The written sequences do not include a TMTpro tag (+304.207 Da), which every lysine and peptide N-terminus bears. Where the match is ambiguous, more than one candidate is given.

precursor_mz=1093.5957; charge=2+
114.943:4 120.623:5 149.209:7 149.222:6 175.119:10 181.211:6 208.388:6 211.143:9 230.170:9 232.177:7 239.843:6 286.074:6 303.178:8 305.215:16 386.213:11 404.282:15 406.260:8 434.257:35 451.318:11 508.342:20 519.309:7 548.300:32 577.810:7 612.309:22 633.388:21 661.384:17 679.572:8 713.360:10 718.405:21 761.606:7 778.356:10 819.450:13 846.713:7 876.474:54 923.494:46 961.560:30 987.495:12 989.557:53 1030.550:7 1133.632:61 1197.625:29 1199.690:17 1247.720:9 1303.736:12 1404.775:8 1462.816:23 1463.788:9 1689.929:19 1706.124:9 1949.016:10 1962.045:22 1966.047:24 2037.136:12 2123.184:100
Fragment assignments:
m/z 175.119: y1+
m/z 303.178: y2+
m/z 987.495: y8+
m/z 1197.625: y10+
m/z 434.257: b1+
m/z 548.300: b2+
m/z 661.384: b3+
m/z 718.405: b4+
m/z 819.450: b5+
m/z 876.474: b6+
m/z 989.557: b7+
m/z 1199.690: b9+
m/z 386.213: y3-CH4SO+
m/z 612.309: y5-CH4SO+
m/z 713.360: y6-CH4SO+
m/z 923.494: y8-CH4SO+
m/z 1133.632: y10-CH4SO+
m/z 1303.736: y12-CH4SO+
m/z 1404.775: y13-CH4SO+
m/z 406.260: a1+
m/z 633.388: a3+
m/z 961.560: a7+
m/z 305.215: intact tag
Candidates, best first:
  ENLGTGIPIPITPEM[+15.9949]QR - 99%
PTMs: oxidation on M15
Intensity explained: 57%
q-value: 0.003
Organism: Mus musculus
Precursor neutral mass: 2185.177 Da
Residues whose order the peaks leave open: P8-I9, P10-M15

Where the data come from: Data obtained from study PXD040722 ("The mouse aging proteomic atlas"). The sample was taken from Mus musculus. Sample details: strain: C57BL/6J; genotype: wild type; mixed in run: ages 6, 15, 24 and 30 months. Digestion of the proteins employed trypsin. Acquired on Orbitrap Fusion Lumos.